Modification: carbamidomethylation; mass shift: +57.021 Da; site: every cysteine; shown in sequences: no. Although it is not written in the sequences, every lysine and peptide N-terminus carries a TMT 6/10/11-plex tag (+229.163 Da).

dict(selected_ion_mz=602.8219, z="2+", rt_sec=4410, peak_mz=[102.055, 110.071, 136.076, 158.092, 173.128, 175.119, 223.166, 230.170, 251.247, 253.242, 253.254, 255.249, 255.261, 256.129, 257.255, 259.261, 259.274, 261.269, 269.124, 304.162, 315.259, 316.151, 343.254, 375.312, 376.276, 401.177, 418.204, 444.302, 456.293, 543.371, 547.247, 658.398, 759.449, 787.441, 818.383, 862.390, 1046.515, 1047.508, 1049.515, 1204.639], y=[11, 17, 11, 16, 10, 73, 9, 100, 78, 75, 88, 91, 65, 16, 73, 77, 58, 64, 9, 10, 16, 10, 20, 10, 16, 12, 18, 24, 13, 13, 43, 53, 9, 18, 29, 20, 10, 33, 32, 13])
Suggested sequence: LTVDENER
Confidence: 0.99
Alternative assignments: none in contention
Chemical formula: C47[13C]4H86N13[15N]O19
Intensity explained: 35%
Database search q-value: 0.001
Peak labels:
whole tag 230.170
y1 175.119
b4 658.398
y4 547.247
b2 444.302
b1 343.254
y7 862.390
b5 787.441
y3 418.204
a1 315.259
y1-NH3 158.092
b3 543.371
precursor 1204.639
y3-NH3 401.177
immonium E 102.055
y2 304.162
int. TVD 316.151
a5 759.449

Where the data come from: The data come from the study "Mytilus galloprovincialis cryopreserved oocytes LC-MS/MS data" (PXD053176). The biological material was derived from Mytilus galloprovincialis. Recorded for this sample: material: oocytes; multiplexed conditions: seawater control, DMSO 1.5 M, ethylene glycol 1.5 M, each cryoprotectant with flash freezing or monitored slow freezing; fraction: 1. Protease used: trypsin. The mass spectrometer was LTQ Orbitrap Elite.